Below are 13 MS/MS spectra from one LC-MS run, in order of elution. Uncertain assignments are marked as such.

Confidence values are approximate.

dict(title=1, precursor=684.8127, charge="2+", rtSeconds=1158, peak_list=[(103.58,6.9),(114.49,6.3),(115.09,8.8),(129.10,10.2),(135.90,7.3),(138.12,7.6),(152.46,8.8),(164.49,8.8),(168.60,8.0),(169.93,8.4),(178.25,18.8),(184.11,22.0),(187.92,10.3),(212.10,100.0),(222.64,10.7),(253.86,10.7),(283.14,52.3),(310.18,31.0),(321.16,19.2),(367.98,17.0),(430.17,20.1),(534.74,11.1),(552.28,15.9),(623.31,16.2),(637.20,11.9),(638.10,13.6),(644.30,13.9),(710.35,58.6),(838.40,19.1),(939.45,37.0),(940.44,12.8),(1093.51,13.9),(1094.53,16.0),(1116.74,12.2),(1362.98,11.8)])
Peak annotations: [(310.18, "y2 +YK"), (552.28, "y4 +NQ"), (623.31, "y5 +A"), (710.35, "y6 +S"), (838.40, "y7 +Q"), (939.45, "y8 +T"), (212.10, "b2 +[+26.0157]-AN"), (283.14, "b3 +A"), (430.17, "b4 +M[+15.9949]"), (129.10, "y1-H2O"), (534.74, "y9-H2O++"), (184.11, "a2")]
Peptide: [+26.0157]-ANAM[+15.9949]TQSANQYK
Match confidence: probable, 90%
Precursor mass error: -2.3 ppm | Share of listed intensity explained: 60% | Cleavages seen: 8 of 11

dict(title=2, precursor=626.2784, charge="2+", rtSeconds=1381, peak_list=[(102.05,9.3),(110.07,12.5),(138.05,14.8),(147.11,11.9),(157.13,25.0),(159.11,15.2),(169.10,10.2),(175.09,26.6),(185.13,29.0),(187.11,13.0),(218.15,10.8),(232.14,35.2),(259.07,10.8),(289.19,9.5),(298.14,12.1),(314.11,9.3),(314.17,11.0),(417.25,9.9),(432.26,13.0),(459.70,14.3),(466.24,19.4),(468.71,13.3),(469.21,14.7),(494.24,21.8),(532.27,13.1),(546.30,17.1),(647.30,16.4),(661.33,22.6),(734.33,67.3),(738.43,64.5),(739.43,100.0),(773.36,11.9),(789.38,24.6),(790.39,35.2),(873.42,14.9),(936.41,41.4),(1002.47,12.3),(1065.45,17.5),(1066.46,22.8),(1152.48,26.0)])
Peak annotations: [(147.11, "y1 +K"), (218.15, "y2 +A"), (289.19, "y3 +A"), (417.25, "y4 +Q"), (532.27, "y5 +D"), (647.30, "y6 +D"), (734.33, "y7 +S"), (936.41, "y8 +W[+15.9949]"), (468.71, "y8++"), (1065.45, "y9 +E"), (1152.48, "y10 +S"), (187.11, "b2 +VS"), (459.70, "y8-H2O++"), (169.10, "b2-H2O"), (298.14, "b3-H2O"), (159.11, "a2"), (102.05, "Imm-E"), (469.21, "y8++ M+1"), (1066.46, "y9 M+1")]
Peptide: VSEW[+15.9949]SDDQAAK
Match confidence: probable, 90%
Chemical formula: C52H78N14O22 | Precursor mass error: +0.6 ppm | Share of listed intensity explained: 40% | Cleavages seen: 10 of 10

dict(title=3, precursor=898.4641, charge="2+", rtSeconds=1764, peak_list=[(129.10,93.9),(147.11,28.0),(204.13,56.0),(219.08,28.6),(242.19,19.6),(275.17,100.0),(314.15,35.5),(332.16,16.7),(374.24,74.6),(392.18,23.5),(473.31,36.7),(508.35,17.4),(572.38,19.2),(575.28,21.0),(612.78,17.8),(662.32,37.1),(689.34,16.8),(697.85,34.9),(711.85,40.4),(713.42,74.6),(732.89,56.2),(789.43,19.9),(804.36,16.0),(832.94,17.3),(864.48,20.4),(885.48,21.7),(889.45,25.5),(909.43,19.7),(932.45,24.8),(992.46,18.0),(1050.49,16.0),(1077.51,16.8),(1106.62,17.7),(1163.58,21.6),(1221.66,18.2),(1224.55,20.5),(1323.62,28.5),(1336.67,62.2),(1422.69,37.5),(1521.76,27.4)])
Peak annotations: [(147.11, "y1 +K"), (204.13, "y2 +G"), (275.17, "y3 +A"), (374.24, "y4 +V"), (473.31, "y5 +V"), (572.38, "y6 +V"), (864.48, "y8 +YE"), (1106.62, "y10 +NK"), (1221.66, "y11 +N[+0.9840]"), (1336.67, "y12 +D"), (732.89, "y13++ +K"), (789.43, "y14++ +I"), (832.94, "y15++ +S"), (219.08, "b2 +MS"), (332.16, "b3 +I"), (575.28, "b5 +KD"), (804.36, "b7 +N[+0.9840]N"), (932.45, "b8 +K"), (1224.55, "b10 +YE"), (612.78, "b10++"), (1323.62, "b11 +V"), (662.32, "b11++"), (1422.69, "b12 +V"), (711.85, "b12++"), (1521.76, "b13 +V"), (129.10, "y1-H2O"), (314.15, "b3-H2O"), (1077.51, "b9-H2O"), (889.45, "p-H2O++"), (242.19, "internal IK"), (392.18, "internal YEV")]
Peptide: MSIKDN[+0.9840]NKYEVVVAGK
Match confidence: probable, 85%
Alternatives: MSIKDNN[+0.9840]KYEVVVAGK (outside chance, 15%)
The peaks do not settle the modification site.
Chemical formula: C78H130N20O26S | Precursor mass error: -2.7 ppm | Share of listed intensity explained: 81% | Cleavages seen: 14 of 15

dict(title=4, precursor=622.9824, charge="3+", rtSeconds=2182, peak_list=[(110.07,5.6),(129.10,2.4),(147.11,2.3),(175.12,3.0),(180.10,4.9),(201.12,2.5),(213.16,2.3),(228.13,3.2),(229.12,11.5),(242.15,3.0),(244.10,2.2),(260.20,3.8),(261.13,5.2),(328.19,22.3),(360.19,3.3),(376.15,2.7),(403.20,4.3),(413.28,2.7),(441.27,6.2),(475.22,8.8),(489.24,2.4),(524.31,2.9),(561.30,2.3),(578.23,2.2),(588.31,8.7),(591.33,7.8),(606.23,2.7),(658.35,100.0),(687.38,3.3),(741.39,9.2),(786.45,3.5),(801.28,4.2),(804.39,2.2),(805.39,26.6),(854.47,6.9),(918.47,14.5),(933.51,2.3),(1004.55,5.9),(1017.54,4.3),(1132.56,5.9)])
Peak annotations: [(147.11, "y1 +K"), (260.20, "y2 +L"), (228.13, "b2 +VQ"), (804.39, "b14++"), (129.10, "y1-H2O"), (110.07, "Imm-H")]
Peptide: VQLHYDLGHNLSDDLK
Match confidence: uncertain, 50%

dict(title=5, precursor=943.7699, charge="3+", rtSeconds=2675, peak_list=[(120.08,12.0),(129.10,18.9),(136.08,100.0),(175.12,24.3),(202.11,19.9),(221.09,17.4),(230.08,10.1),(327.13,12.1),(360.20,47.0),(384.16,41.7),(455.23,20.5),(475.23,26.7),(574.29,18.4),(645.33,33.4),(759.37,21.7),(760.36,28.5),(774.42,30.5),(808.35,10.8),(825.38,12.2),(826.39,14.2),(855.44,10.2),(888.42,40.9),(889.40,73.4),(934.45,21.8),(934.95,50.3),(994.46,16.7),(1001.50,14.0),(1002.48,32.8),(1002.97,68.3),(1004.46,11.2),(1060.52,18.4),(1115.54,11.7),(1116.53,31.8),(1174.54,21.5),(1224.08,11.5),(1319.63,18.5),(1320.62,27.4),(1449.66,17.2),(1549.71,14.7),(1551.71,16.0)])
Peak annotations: [(175.12, "y1 +R"), (360.20, "y3 +AN"), (475.23, "y4 +D"), (574.29, "y5 +V"), (645.33, "y6 +A"), (759.37, "y7 +N"), (888.42, "y8 +E"), (1001.50, "y9 +I"), (1115.54, "y10 +N"), (1319.63, "y12 +GF"), (1549.71, "y14 +TE"), (1002.97, "y18++"), (1116.53, "y20++ +NL"), (221.09, "b2 +YG"), (384.16, "b3 +Y"), (825.38, "b7"), (994.46, "y18-NH3++"), (808.35, "b7-NH3"), (230.08, "internal DN"), (120.08, "Imm-F"), (136.08, "Imm-Y"), (1320.62, "y12 M+1")]
Peptide: YGYVDNLPN[+0.9840]DKTEGFNIENAVDANR
Match confidence: favoured, 65%
Alternatives: YGYVDNLPNDKTEGFN[+0.9840]IENAVDANR (outside chance, 15%); YGYVDNLPNDKTEGFNIEN[+0.9840]AVDANR (outside chance, 5%)
The peaks do not settle the modification site.

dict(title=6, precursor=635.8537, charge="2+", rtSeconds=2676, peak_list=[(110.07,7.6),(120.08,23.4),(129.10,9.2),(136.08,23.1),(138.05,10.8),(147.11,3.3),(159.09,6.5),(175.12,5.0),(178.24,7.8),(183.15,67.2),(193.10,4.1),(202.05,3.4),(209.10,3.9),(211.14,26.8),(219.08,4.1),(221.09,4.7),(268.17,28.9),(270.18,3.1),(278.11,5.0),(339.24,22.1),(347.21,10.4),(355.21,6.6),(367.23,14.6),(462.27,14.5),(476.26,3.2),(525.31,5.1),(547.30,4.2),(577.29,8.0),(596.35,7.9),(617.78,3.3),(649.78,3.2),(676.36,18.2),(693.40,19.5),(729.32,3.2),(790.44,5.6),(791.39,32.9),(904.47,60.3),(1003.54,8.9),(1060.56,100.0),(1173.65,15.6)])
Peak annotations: [(175.12, "y1 +R"), (462.27, "y4 +ISS"), (577.29, "y5 +D"), (676.36, "y6 +V"), (791.39, "y7 +D"), (904.47, "y8 +L"), (1003.54, "y9 +V"), (1060.56, "y10 +G"), (1173.65, "y11 +I"), (211.14, "b2 +PI"), (268.17, "b3 +G"), (367.23, "b4 +V"), (183.15, "a2"), (339.24, "a4"), (270.18, "internal IGV")]
Peptide: PIGVLDVDISSR
Match confidence: secure, 99%
Chemical formula: C55H95N15O19 | Precursor mass error: -0.0 ppm | Share of listed intensity explained: 69% | Cleavages seen: 9 of 11

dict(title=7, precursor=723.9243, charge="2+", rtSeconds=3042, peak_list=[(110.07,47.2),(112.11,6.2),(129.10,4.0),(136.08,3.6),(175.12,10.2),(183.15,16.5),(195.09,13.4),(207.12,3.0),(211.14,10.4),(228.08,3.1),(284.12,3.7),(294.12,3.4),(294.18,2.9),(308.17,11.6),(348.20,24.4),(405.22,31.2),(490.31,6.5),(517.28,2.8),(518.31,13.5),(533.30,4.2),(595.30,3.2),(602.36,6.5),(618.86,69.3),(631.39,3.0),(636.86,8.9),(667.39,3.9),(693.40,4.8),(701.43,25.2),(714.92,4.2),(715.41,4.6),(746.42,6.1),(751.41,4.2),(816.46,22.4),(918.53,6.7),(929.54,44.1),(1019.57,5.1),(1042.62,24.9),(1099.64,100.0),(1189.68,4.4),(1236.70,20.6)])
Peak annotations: [(175.12, "y1 +R"), (602.36, "y5"), (701.43, "y6 +V"), (816.46, "y7 +D"), (929.54, "y8 +I"), (1042.62, "y9 +I"), (1099.64, "y10 +G"), (1236.70, "y11 +H"), (618.86, "y11++"), (211.14, "b2 +[+26.0157]-LA"), (348.20, "b3 +H"), (405.22, "b4 +G"), (518.31, "b5 +I"), (631.39, "b6 +I"), (746.42, "b7 +D"), (112.11, "a1"), (183.15, "a2"), (490.31, "a5"), (714.92, "p-H2O++"), (715.41, "p-NH3++"), (195.09, "internal HG"), (308.17, "internal HGI"), (110.07, "Imm-H")]
Peptide: [+26.0157]-LAHGIIDVNSLLR
Match confidence: favoured, 75%

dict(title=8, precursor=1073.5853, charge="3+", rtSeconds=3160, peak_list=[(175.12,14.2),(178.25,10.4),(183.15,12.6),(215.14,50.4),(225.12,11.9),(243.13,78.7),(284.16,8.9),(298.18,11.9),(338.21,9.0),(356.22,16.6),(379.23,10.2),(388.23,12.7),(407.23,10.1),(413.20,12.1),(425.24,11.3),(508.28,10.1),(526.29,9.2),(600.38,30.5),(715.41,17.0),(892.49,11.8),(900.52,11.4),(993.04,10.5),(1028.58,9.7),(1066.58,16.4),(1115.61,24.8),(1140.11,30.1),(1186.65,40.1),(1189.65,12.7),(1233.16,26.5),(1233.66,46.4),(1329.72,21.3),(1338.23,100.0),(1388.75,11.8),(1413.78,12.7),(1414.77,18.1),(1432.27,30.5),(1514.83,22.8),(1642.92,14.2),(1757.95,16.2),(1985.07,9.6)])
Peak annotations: [(175.12, "y1 +R"), (388.23, "y3 +NV"), (600.38, "y5 +LV"), (715.41, "y6 +D"), (900.52, "y7 +K[+57.0215]"), (1028.58, "y8 +Q"), (1115.61, "y9 +S"), (1186.65, "y10 +A"), (1413.78, "y12 +NI"), (1514.83, "y13 +T"), (1642.92, "y14 +K"), (1757.95, "y15 +D"), (1985.07, "y17 +NI"), (993.04, "y17++"), (1066.58, "y18++ +F"), (1140.11, "y19++ +F"), (1189.65, "y20++ +V"), (1233.16, "y21++ +S"), (1338.23, "y23++ +PI"), (1388.75, "y24++ +T"), (1432.27, "y25++ +S"), (243.13, "b2 +EL"), (356.22, "b3 +I"), (1329.72, "y23-NH3++"), (225.12, "b2-H2O"), (338.21, "b3-H2O"), (425.24, "b4-H2O"), (526.29, "b5-H2O"), (215.14, "a2"), (298.18, "internal PIS"), (1233.66, "y21++ M+1"), (1414.77, "y12 M+1")]
Peptide: ELISTPISVFFNIDKTNIASQK[+57.0215]DLVNVR
Match confidence: favoured, 75%

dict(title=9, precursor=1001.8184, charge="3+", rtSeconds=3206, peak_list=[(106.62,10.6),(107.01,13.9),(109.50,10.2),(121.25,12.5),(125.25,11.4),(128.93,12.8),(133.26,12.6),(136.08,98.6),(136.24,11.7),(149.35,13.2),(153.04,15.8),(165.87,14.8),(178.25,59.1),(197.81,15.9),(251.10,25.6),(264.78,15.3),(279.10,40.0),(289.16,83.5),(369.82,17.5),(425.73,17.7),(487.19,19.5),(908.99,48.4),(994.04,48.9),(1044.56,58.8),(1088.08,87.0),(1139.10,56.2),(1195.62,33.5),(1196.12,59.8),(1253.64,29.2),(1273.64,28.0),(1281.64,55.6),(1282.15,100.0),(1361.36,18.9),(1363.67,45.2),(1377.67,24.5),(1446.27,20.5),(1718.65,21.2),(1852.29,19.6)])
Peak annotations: [(289.16, "y2 +NR"), (1377.67, "y13"), (908.99, "y17++"), (994.04, "y19++ +GL"), (1044.56, "y20++ +T"), (1088.08, "y21++ +S"), (1195.62, "y23++ +NT"), (1281.64, "y25++ +GD"), (279.10, "b2 +YD"), (251.10, "a2"), (136.08, "Imm-Y"), (1196.12, "y23++ M+1"), (1282.15, "y25++ M+1")]
Peptide: YDYGDNTSTGLGLLRPFLSGSNALSDNR
Match confidence: probable, 90%
Chemical formula: C129H199N37O46 | Precursor mass error: -1.2 ppm | Share of listed intensity explained: 59% | Cleavages seen: 9 of 27

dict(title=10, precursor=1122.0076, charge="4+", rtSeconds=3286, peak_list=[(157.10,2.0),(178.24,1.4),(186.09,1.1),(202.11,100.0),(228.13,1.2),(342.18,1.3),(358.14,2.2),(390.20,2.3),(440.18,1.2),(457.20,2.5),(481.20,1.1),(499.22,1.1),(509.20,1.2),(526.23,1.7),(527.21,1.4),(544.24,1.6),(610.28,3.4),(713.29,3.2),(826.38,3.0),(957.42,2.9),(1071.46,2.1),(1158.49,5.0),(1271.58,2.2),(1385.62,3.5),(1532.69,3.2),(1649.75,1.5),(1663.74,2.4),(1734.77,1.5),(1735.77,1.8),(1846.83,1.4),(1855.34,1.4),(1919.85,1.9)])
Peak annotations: [(157.10, "b2 +VG"), (228.13, "b3 +A"), (342.18, "b4 +N"), (457.20, "b5 +D"), (544.24, "b6 +S"), (957.42, "b10"), (440.18, "b5-NH3"), (526.23, "b6-H2O"), (527.21, "b6-NH3")]
Peptide: VGANDSPTSQVDNDN[+0.9840]KYWITQGQAMFNLSNM[+15.9949]LC[+57.0215]GYNEKR as its M+2 isotope
Match confidence: outside chance, 10%
Alternatives: VGANDSPTSQVDN[+0.9840]DNKYWITQGQAMFNLSNM[+15.9949]LC[+57.0215]GYNEKR as its M+2 isotope (outside chance, 10%); VGANDSPTSQVDNDNKYWITQGQAMFN[+0.9840]LSNM[+15.9949]LC[+57.0215]GYNEKR as its M+2 isotope (outside chance, 10%); VGANDSPTSQVDNDNKYWITQGQAMFNLSN[+0.9840]M[+15.9949]LC[+57.0215]GYNEKR as its M+2 isotope (outside chance, 10%)

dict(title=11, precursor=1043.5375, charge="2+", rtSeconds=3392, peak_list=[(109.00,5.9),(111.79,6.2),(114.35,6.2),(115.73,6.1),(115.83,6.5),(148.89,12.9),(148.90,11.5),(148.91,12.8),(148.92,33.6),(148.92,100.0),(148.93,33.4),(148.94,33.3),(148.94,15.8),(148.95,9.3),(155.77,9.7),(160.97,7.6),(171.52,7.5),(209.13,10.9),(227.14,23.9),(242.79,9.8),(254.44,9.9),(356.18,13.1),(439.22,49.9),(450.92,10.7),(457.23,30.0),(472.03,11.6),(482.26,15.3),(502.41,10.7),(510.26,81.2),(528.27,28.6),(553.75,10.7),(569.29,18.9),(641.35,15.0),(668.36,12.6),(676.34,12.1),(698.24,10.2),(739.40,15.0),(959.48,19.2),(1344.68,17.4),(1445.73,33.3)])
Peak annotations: [(482.26, "y4"), (569.29, "y5 +S"), (668.36, "y6 +V"), (739.40, "y7 +A"), (959.48, "y9 +GY"), (1344.68, "y13"), (1445.73, "y14 +T"), (227.14, "b2 +[+26.0157]-IS"), (356.18, "b3 +E"), (457.23, "b4 +T"), (528.27, "b5 +A"), (641.35, "b6 +L"), (209.13, "b2-H2O"), (439.22, "b4-H2O"), (510.26, "b5-H2O")]
Peptide: [+26.0157]-ISETALTTGNIGYAVSSFTK
Match confidence: probable, 90%
Precursor mass error: -1.2 ppm | Share of listed intensity explained: 49% | Cleavages seen: 11 of 19

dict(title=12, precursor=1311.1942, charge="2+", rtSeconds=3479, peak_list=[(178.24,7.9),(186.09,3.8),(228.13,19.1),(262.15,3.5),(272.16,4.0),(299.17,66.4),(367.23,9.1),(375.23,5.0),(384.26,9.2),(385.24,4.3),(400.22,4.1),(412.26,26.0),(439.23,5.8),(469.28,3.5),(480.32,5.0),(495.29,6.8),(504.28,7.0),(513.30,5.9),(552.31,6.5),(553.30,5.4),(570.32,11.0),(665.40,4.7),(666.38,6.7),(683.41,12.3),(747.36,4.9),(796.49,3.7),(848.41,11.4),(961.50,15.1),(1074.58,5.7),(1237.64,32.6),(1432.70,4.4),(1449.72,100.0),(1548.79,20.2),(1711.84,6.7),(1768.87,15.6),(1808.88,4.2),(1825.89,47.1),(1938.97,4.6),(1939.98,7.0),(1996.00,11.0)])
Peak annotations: -
Peptide: unidentified

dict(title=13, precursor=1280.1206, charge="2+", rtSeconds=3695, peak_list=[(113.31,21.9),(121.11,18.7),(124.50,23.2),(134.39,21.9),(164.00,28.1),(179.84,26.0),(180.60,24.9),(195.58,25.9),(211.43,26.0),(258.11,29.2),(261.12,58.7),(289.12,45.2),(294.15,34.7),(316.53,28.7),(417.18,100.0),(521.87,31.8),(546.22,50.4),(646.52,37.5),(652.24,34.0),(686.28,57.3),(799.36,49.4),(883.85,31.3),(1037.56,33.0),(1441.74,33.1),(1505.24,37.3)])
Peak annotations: [(294.15, "y2 +M[+15.9949]K"), (1441.74, "y12"), (289.12, "b2 +[+26.0157]-DF"), (417.18, "b3 +Q"), (546.22, "b4 +E"), (686.28, "b6-H2O"), (799.36, "b7-H2O"), (261.12, "a2"), (258.11, "internal QE")]
Peptide: [+26.0157]-DFQEGTLTEAEAQELIDHIVM[+15.9949]K
Match confidence: uncertain, 40%

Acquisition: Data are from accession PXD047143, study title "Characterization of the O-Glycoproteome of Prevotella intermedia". Source species: Prevotella intermedia ATCC 25611 = DSM 20706. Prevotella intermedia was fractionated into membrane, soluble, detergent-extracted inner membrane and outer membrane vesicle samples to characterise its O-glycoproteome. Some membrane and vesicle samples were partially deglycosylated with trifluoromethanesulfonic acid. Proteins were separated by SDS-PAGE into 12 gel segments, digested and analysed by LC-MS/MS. Sample details: strain: ATCC 25611. Proteins were digested with trypsin. Spectra were acquired on Orbitrap Fusion Lumos.